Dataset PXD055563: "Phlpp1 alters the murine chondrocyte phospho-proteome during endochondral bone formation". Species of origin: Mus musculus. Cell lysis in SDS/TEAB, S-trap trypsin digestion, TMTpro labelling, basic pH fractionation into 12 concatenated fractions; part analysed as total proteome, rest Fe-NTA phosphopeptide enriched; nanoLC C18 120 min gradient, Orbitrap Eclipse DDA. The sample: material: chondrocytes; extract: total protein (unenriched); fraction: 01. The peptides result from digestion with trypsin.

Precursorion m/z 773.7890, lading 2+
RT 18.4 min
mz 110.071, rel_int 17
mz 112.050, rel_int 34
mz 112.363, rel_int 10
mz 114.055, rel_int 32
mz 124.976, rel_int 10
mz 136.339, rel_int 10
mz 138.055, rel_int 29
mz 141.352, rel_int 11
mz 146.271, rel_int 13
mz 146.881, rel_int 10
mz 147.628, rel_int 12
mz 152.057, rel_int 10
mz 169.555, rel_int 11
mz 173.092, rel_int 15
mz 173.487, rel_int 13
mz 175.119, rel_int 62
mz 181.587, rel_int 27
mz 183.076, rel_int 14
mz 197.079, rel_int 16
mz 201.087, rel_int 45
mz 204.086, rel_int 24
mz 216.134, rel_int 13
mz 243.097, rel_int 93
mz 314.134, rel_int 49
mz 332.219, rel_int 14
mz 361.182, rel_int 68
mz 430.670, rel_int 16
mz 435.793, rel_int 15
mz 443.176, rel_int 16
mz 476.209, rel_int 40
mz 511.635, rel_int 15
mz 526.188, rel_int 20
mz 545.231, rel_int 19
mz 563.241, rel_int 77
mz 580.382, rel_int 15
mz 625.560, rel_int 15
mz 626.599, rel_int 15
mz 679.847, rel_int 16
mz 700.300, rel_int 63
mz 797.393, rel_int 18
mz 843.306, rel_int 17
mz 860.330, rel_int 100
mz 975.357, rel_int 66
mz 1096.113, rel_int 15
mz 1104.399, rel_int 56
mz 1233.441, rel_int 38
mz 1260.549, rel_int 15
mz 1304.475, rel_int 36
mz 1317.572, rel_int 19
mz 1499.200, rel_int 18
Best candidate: (+42.01)-AEAEEDC(+57.02)HSDADR - secure
Modified residues: acetylation on the N-terminus and carbamidomethylation on C7
Formula: C58H87N19O29S
Precursor mass error: -0.2 ppm
Backbone bonds with an ion: 11 of 12
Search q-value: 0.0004
Protein's organism: Mus musculus
Precursor neutral mass: 1545.563 Da
Peak assignments:
ion	m/z
y1	175.119
y3	361.182
y4	476.209
y5	563.241
y6	700.300
y7	860.330
y7^2+	430.670
y8	975.357
y9	1104.399
y10	1233.441
y11	1304.475
b1	114.055
b2	243.097
b3	314.134
b4	443.176
y5-18	545.231
y7-17	843.306
int EA-28	173.092
int EA-18	183.076
int EA	201.087
imm. H	110.071